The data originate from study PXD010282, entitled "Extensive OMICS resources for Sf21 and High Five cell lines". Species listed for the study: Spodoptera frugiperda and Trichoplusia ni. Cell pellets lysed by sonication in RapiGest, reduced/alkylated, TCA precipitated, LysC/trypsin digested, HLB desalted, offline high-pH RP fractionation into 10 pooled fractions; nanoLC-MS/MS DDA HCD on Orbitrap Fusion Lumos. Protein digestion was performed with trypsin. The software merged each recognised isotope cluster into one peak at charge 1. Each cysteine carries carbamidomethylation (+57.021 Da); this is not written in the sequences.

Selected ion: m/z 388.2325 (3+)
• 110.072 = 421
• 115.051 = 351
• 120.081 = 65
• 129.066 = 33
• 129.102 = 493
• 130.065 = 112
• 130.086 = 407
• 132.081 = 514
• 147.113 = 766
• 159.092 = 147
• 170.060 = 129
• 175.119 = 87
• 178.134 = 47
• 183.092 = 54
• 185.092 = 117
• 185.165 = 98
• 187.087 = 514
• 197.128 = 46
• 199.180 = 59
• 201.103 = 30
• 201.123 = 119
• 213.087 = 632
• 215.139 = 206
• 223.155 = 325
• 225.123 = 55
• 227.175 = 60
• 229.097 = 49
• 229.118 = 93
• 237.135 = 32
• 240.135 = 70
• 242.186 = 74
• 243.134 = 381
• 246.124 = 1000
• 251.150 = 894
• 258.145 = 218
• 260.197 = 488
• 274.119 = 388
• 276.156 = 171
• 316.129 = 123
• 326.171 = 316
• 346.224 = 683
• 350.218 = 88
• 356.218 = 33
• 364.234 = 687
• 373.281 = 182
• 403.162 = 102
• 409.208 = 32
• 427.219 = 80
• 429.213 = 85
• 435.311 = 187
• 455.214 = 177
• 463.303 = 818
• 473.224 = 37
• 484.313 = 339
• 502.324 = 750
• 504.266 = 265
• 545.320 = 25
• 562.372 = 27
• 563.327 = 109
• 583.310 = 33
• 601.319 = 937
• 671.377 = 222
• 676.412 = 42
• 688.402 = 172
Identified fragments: 147.113 (y1 +K) | 276.156 (y2 +E) | 504.266 (y4 +DL) | 601.319 (y5 +P) | 251.150 (b2 +HL) | 364.234 (b3 +L) | 463.303 (b4 +V) | 562.372 (b5 +V) | 129.102 (y1-H2O) | 130.086 (y1-NH3) | 258.145 (y2-H2O) | 583.310 (y5-H2O) | 346.224 (b3-H2O) | 223.155 (a2) | 435.311 (a4) | 185.092 (int. PD-CO) | 197.128 (int. VP) | 199.180 (int. LL-CO) | 201.123 (int. DL-CO) | 213.087 (int. PD) | 215.139 (int. LE-CO) | 225.123 (int. LE-H2O) | 227.175 (int. LL) | 229.118 (int. DL) | 243.134 (int. LE) | 326.171 (int. PDL) | 455.214 (int. PDLE) | 110.072 (H immonium)
Peptide call: HLLVVPDLEK - 0.99
Modifications: none
Calculated monoisotopic mass: 1161.6758 Da
Matched intensity: 59%
Backbone bonds with an ion: 7 of 9
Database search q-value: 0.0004
Residues whose order the peaks leave open: H1-L2, D7-L8